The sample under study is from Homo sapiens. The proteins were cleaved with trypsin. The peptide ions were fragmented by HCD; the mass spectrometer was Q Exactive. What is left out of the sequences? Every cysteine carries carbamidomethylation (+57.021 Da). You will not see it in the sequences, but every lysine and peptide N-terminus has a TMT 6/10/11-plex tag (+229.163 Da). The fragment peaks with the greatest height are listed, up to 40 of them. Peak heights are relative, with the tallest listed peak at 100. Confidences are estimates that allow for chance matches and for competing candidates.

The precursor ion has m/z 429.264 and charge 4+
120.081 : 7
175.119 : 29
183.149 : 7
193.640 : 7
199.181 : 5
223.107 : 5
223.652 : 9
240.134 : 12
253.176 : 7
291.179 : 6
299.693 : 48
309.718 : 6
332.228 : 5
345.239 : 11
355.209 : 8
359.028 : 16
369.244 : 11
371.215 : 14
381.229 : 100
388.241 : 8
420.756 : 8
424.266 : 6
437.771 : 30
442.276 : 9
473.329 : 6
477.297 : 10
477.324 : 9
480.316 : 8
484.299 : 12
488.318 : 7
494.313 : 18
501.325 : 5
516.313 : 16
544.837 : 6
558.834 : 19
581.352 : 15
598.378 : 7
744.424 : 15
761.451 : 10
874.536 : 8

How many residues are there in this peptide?
12 amino acid residues.

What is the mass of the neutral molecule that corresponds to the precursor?
The value is 1713.027 Da, the product of (m/z − 1.00728) and 4.

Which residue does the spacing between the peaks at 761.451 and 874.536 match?
A gap of 113.085 fits leucine or isoleucine (L/I), residue mass 113.084.

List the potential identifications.
RFLDLLEPLGRR
Est. probability: 99%
Runners-up: none

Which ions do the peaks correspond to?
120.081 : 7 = Imm-F
175.119 : 29 = y1
183.149 : 7 = unassigned
193.640 : 7 = b1++
199.181 : 5 = unassigned
223.107 : 5 = unassigned
223.652 : 9 = unassigned
240.134 : 12 = unassigned
253.176 : 7 = unassigned
291.179 : 6 = y5-NH3++
299.693 : 48 = y5++
309.718 : 6 = unassigned
332.228 : 5 = unassigned
345.239 : 11 = unassigned
355.209 : 8 = y6-H2O++
359.028 : 16 = unassigned
369.244 : 11 = unassigned
371.215 : 14 = y3-NH3
381.229 : 100 = b4++
388.241 : 8 = y3
420.756 : 8 = y7++
424.266 : 6 = int. PLGR
437.771 : 30 = b5++
442.276 : 9 = unassigned
473.329 : 6 = unassigned
477.297 : 10 = y8++
477.324 : 9 = unassigned
480.316 : 8 = unassigned
484.299 : 12 = y4-NH3
488.318 : 7 = unassigned
494.313 : 18 = b6++
501.325 : 5 = y4
516.313 : 16 = b2-NH3
544.837 : 6 = unassigned
558.834 : 19 = b7++
581.352 : 15 = y5-NH3
598.378 : 7 = y5
744.424 : 15 = b4-NH3
761.451 : 10 = b4
874.536 : 8 = b5

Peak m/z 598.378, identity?
m/z 598.378 is labelled y5, which refers to the last 5 residues (PLGRR), charge 1+.

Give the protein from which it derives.
Spectrin beta chain, erythrocytic (SPTB, P11277), residues 1459 to 1470.

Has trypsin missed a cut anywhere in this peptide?
No cut occurred after R1 and R11, so the count is 2.